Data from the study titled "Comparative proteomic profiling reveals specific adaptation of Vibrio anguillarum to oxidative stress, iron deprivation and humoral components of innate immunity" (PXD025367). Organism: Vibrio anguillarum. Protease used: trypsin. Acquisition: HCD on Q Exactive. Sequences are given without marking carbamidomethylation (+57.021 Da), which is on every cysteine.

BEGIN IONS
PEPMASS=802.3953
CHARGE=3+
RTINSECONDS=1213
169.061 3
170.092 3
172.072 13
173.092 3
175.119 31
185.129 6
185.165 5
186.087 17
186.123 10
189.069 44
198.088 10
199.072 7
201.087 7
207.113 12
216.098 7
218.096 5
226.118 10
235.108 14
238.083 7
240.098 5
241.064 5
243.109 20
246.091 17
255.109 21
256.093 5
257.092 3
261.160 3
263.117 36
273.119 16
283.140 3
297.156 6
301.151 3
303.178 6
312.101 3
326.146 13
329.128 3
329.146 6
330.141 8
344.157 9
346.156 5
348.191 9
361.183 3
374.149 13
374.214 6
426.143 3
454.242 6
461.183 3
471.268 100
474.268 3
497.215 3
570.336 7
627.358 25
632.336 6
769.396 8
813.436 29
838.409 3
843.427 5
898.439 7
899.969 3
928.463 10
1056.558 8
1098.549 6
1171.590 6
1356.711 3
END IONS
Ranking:
  MGGQSFLAEQGKDKDWGVPAGAR 0.99
Modified residues: none
Theoretical neutral mass: 2404.1594 Da
Share of listed intensity explained: 75%
Bond coverage: 15 of 22
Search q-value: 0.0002
Measured neutral mass: 2404.164 Da
Residues whose order the peaks leave open: M1-G2, F6-Q10, G11-K12, G21-A22
Matched peaks:
- y5, 471.268
- b2, 189.069
- y1, 175.119
- y8, 813.436
- y7, 627.358
- int GQS-H2O, 255.109
- int GGQ, 243.109
- int GQ, 186.087
- b3, 246.091
- int GQS, 273.119
- int SF, 235.108
- b4, 374.149
- int SF-CO, 207.113
- y9, 928.463
- int QS-H2O, 198.088
- int PAG, 226.118
- int GK, 186.123
- int SFL, 348.191
- int GGQS, 330.141
- y10, 1056.558
- y6, 570.336
- int AE, 201.087
- int QS, 216.098
- int LA, 185.129
- y5-NH3, 454.242
- y3, 303.178
- int PAGA, 297.156
- y11, 1171.590
- y4, 374.214
- int AEQ, 329.146
- a4, 346.156
- a3, 218.096
- b5, 461.183
- int AE-CO, 173.092
- int GKD, 301.151
- y13, 1356.711
- int FL, 261.160